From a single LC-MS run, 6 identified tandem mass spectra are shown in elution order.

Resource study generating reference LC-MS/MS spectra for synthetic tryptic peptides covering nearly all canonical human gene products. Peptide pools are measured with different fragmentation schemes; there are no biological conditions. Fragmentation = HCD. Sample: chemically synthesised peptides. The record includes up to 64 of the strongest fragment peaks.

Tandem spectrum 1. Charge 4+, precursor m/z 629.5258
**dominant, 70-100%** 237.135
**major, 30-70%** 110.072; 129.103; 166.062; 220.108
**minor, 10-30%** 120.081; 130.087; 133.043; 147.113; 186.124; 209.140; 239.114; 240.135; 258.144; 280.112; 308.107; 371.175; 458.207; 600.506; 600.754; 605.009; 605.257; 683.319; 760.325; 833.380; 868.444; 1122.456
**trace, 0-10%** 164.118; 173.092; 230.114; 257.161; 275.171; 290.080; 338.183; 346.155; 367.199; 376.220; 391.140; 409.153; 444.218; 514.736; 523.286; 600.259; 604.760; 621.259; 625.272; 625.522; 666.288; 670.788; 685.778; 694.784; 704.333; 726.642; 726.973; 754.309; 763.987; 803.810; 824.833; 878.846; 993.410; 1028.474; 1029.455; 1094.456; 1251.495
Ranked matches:
- VHTGERPYEC(cam)EEC(cam)GKC(cam)FTQK [probable, 90%]
Peak labels: y(1) +K (147.113); y(2) +Q (275.171); y(3) +T (376.220); y(4) +F (523.286); y(5) +C(cam) (683.319); y(7) +GK (868.444); y(8) +C(cam) (1028.474); y(8) 2+ (514.736); y(17) 3+ (726.642); y(18) 3+ +T (760.325); y(19) 4+ +H (604.760); b(2) +VH (237.135); b(3) +T (338.183); y(1)-H2O (129.103); y(1)-NH3 (130.087); y(2)-H2O (257.161); y(2)-NH3 (258.144); y(5)-NH3 (666.288); b(11)-H2O 2+ (670.788); a(2) (209.140); prec-NH3 4+ (625.272); GK internal (186.124); TQ internal (230.114); HT internal (239.114); C(cam)F-CO internal (280.112); EC(cam) internal (290.080); C(cam)F internal (308.107); C(cam)GK internal (346.155); C(cam)FT internal (409.153); TGER internal (444.218); imm(H) (110.072); imm(F) (120.081); imm(C(cam)) (133.043); y(19) 4+ isotope (605.009); y(19) 4+ 2nd isotope (605.257); prec-NH3 4+ isotope (625.522); y(17) 3+ isotope (726.973)

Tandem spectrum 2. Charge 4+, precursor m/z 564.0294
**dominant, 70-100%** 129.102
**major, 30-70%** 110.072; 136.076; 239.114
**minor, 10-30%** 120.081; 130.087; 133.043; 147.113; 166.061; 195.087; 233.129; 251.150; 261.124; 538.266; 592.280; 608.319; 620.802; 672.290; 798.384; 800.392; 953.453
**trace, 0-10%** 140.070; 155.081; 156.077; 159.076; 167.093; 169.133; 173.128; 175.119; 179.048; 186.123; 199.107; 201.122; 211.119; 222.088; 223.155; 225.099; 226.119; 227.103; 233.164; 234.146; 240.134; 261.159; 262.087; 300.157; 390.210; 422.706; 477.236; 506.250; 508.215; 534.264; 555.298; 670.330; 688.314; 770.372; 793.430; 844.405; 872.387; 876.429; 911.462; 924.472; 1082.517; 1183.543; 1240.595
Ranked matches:
- THTGEKPYVC(cam)GVC(cam)GRGFSLK [probable, 90%]
Peak labels: y(1) +K (147.113); y(8) (924.472); y(11) +C(cam)GV (1240.595); y(11) 2+ (620.802); y(12) 2+ +V (670.330); y(14) 2+ +PY (800.392); b(2) +TH (239.114); y(1)-H2O (129.102); y(1)-NH3 (130.087); b(5)-H2O (508.215); a(2) (211.119); imm(H) (110.072); imm(F) (120.081); imm(C(cam)) (133.043); imm(Y) (136.076)

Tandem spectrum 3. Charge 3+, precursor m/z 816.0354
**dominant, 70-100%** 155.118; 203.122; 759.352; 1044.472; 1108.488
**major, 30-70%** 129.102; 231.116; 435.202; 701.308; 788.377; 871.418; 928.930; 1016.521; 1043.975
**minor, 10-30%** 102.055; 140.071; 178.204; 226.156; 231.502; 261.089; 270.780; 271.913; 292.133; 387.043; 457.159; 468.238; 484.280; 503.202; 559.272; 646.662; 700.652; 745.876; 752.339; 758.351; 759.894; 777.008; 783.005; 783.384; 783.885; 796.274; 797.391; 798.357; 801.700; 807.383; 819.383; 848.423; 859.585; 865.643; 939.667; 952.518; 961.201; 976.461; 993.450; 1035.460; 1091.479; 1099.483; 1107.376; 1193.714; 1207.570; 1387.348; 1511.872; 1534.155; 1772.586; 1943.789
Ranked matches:
- VMETEDLNLGHVC(cam)QNRDC(cam)QK [probable, 90%]
Peak labels: y(3) +C(cam)QK (435.202); y(11) 2+ (701.308); y(14) 2+ +LNL (871.418); y(15) 2+ +D (928.930); y(16) 2+ +E (993.450); y(17) 2+ +T (1043.975); y(18) 2+ +E (1108.488); b(2) +VM (231.116); y(1)-H2O (129.102); y(17)-NH3 2+ (1035.460); y(18)-H2O 2+ (1099.483); a(2) (203.122); imm(E) (102.055); y(17) 2+ isotope (1044.472)

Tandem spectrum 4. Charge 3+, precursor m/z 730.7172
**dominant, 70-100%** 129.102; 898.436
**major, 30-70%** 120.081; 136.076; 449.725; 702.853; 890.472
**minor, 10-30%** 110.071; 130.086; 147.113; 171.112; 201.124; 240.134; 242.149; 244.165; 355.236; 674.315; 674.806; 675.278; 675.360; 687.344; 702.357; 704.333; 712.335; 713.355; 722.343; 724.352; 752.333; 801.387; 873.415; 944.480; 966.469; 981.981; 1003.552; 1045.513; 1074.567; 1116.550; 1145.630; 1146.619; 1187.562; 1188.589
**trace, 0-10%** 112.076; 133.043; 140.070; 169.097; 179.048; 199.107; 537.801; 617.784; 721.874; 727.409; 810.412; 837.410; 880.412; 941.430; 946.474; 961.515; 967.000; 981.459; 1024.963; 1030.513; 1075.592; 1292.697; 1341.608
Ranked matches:
- KLINNGSYIAAFPPHEGAYK [probable, 90%]
Peak labels: y(1) +K (147.113); y(6) (704.333); y(7) +P (801.387); y(8) +P (898.436); y(8) 2+ (449.725); y(9) +F (1045.513); y(10) +A (1116.550); b(7) (727.409); b(8) +Y (890.472); b(9) +I (1003.552); b(10) 2+ +A (537.801); b(11) +A (1145.630); b(12) +F (1292.697); y(1)-H2O (129.102); y(1)-NH3 (130.086); y(18)-NH3 2+ (966.469); imm(H) (110.071); imm(F) (120.081); imm(Y) (136.076)

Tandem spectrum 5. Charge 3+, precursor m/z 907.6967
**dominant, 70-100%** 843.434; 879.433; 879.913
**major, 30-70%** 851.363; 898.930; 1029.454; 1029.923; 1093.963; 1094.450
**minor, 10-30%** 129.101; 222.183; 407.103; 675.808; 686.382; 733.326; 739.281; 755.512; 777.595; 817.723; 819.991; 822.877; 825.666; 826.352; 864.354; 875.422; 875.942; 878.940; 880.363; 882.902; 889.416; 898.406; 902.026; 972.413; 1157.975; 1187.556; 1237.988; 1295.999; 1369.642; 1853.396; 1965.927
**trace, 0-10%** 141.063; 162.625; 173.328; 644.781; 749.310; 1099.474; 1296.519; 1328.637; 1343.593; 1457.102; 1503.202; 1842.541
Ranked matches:
- MDC(cam)QENEYWDQWGRC(cam)VTC(cam)QR [probable, 90%]
Peak labels: y(10) 2+ (675.808); y(11) 2+ +D (733.326); y(12) 2+ +W (826.352); y(14) 2+ +EY (972.413); y(15) 2+ +N (1029.454); y(16) 2+ +E (1093.963); y(17) 2+ +Q (1157.975); y(18) 2+ +C(cam) (1237.988); y(18) 3+ (825.666); b(3) +MDC(cam) (407.103); prec-NH3 3+ (902.026)

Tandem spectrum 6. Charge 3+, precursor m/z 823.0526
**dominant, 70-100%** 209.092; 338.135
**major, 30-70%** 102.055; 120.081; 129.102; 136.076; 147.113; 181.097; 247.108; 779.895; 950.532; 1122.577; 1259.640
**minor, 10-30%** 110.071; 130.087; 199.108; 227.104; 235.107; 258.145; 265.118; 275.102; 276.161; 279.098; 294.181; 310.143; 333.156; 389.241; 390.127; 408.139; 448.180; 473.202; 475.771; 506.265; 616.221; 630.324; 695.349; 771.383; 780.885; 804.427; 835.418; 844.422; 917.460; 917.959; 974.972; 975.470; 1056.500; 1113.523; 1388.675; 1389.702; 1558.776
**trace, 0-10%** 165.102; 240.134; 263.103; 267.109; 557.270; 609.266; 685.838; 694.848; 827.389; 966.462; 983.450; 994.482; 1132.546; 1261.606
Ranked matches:
- EPEYDFQGLEHGDYREILEK [confident, 99%]
Peak labels: y(1) +K (147.113); y(3) +LE (389.241); y(7) (950.532); y(7) 2+ (475.771); y(9) +GD (1122.577); y(10) +H (1259.640); y(10) 2+ (630.324); y(11) +E (1388.675); y(11) 2+ (694.848); y(13) +GL (1558.776); y(13) 2+ (779.895); y(15) 2+ +FQ (917.460); y(16) 2+ +D (974.972); y(17) 2+ +Y (1056.500); b(2) +EP (227.104); y(1)-H2O (129.102); y(1)-NH3 (130.087); y(2)-H2O (258.145); y(11)-H2O 2+ (685.838); y(13)-NH3 2+ (771.383); y(14)-NH3 2+ (835.418); y(16)-NH3 2+ (966.462); b(2)-H2O (209.092); b(3)-H2O (338.135); b(5)-H2O (616.221); a(1) (102.055); a(2) (199.108); DF-CO internal (235.107); DF internal (263.103); EH internal (267.109); YD internal (279.098); FQG internal (333.156); EYD-H2O internal (390.127); EYD internal (408.139); DFQG internal (448.180); imm(H) (110.071); imm(F) (120.081); imm(Y) (136.076); y(11) 2+ isotope (695.349); y(15) 2+ isotope (917.959); y(16) 2+ isotope (975.470)